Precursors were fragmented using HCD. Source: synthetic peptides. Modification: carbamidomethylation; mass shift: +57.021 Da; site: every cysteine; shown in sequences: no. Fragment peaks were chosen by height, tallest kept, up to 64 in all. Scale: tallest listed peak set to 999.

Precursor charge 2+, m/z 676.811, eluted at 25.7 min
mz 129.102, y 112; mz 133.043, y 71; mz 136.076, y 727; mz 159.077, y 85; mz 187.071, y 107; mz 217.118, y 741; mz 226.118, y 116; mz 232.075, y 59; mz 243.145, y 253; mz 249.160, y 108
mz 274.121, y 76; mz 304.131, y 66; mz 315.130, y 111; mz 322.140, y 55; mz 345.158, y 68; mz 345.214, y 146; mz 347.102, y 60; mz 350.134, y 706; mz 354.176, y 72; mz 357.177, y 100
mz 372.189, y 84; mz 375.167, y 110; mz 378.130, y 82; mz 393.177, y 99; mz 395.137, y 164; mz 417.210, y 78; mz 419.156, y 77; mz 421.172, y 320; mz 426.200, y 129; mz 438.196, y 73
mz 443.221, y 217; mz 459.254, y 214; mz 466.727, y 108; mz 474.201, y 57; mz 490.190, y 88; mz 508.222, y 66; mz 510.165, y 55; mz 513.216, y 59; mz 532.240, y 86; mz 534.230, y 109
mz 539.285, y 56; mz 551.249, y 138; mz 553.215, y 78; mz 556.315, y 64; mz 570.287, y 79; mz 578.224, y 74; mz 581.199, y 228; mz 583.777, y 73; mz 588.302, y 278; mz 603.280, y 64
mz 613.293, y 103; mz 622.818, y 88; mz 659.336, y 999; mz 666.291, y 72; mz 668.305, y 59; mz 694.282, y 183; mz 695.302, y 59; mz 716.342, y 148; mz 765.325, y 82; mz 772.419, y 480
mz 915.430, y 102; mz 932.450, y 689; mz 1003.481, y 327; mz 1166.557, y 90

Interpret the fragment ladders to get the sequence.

Given a precursor m/z of 676.811 and a charge of 2+, the neutral mass equals 1351.607 Da.

With water plus a proton (19.018) as the starting point, the y ladder from the C-terminus reads:
y2 217.118: +198.100 = possibly P + T
y3 345.214: +128.096 = K
y4 459.254: +114.040 = N
y5 588.302: +129.048 = E
y6 659.336: +71.034 = A
y7 772.419: +113.083 = L/I
y8 932.450: +160.031 = C(+57.02)
y9 1003.481: +71.031 = A
y10 1166.557: +163.076 = Y
The last y ion falls 186.06 short of MH+, which corresponds to possibly A + D, or E + G

b series, read from the N-terminus, starting from a proton (1.007):
b? 187.071: +186.064 = possibly W, or A + D, or E + G
b? 350.134: +163.063 = Y
b? 421.172: +71.038 = A
b? 581.199: +160.027 = C(+57.02)
b? 694.282: +113.083 = L/I
b? 765.325: +71.043 = A

Reading, N- to C-terminus: <gap 186.064>YACLAENK<gap 198.100> (unresolved stretches are given as masses). I and L are not distinguished.

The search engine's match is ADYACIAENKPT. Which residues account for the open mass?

- AD: calculated 186.064, observed 186.064
- PT: calculated 198.100, observed 198.100
Total: 1351.608 Da calculated, 1351.607 Da from the precursor.

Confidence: very strong, 99%
Matched peaks: 217.118 [y2], 345.214 [y3], 459.254 [y4], 588.302 [y5], 659.336 [y6], 772.419 [y7], 932.450 [y8], 466.727 [y8^2+], 1003.481 [y9], 1166.557 [y10], 583.777 [y10^2+], 187.071 [b2], 350.134 [b3], 421.172 [b4], 581.199 [b5], 694.282 [b6], 765.325 [b7], 570.287 [y5-18], 915.430 [y8-17], 159.077 [a2], 322.140 [a3], 393.177 [a4], 666.291 [a6], 668.305 [p-17^2+], 232.075 [internal AC], 243.145 [internal NK], 274.121 [internal CI], 315.130 [internal AEN], 345.158 [internal ACI], 354.176 [internal ENK-18], 372.189 [internal ENK], 395.137 [internal YAC], 474.201 [internal CIAE], 508.222 [internal YACI], 510.165 [internal DYAC], 133.043 [imm(C(cam))], 136.076 [imm(Y)]